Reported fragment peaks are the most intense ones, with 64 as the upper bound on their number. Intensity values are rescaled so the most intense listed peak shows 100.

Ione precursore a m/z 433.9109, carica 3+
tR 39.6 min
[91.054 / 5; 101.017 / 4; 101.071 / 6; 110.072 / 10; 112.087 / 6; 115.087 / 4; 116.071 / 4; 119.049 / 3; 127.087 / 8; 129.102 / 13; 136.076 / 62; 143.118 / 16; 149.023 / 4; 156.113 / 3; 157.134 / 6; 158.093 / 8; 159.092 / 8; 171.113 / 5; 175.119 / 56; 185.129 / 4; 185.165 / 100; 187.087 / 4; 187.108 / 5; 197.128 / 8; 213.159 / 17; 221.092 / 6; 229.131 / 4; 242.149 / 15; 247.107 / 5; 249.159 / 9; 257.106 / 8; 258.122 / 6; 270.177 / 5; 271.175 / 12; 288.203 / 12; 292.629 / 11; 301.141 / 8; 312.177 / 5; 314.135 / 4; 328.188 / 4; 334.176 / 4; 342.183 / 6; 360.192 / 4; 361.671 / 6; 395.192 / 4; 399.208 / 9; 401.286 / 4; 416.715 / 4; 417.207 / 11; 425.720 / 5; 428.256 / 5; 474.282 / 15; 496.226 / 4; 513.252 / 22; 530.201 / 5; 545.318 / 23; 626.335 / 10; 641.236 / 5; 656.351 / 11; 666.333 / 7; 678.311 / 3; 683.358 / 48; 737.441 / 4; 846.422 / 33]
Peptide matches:
1) VIAGLYGLNSHR [0.99]
Mods: none
Calculated monoisotopic mass: 1298.7095 Da
Precursor error: +1.0 ppm
Intensity explained: 63%
Cleavages seen: 8 of 11
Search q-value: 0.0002
Organism: Priestia megaterium
Order taken from the database: V1-I2, A3-L5
Ion assignments: 175.119 -> y(1) | 312.177 -> y(2) | 399.208 -> y(3) | 513.252 -> y(4) | 626.335 -> y(5) | 683.358 -> y(6) | 342.183 -> y(6)^2+ | 846.422 -> y(7) | 213.159 -> b(2) | 158.093 -> y(1)-NH3 | 496.226 -> y(4)-NH3 | 666.333 -> y(6)-NH3 | 185.165 -> a(2) | 143.118 -> GL-CO internal | 157.134 -> IA-CO internal | 171.113 -> GL internal | 185.129 -> IA internal | 221.092 -> YG internal | 242.149 -> IAG internal | 334.176 -> GLY internal | 110.072 -> immonium H | 112.087 -> immonium R-NH3 | 136.076 -> immonium Y

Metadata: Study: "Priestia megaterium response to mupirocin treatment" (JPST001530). Source organism: Priestia megaterium NBRC 15308 = ATCC 14581. Sample details: strain: NBRC 15308 (ATCC 14581). Proteolytic enzyme: trypsin. Measurements were performed with Q Exactive as the instrument.